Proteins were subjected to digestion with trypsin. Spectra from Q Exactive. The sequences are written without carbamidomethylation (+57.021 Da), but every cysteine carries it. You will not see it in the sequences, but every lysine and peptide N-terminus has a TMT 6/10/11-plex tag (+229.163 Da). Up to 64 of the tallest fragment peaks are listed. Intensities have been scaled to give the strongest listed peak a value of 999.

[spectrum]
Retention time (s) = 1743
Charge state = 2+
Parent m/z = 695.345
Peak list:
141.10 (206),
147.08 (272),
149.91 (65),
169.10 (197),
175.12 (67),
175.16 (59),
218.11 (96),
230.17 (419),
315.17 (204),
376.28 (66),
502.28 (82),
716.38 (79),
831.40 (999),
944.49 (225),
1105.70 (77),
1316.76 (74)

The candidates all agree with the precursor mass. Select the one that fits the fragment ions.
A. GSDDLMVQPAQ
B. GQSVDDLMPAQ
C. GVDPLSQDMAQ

Option B. Tally of matched b and y ions: 3 for A, 7 for B and 2 for C.

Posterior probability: 0.99
Ions assigned: 141.10 -> internal-PA-CO; 147.08 -> y1; 169.10 -> internal-PA; 218.11 -> y2; 230.17 -> cleaved tag; 315.17 -> y3; 502.28 -> b3; 716.38 -> b5; 831.40 -> b6; 944.49 -> b7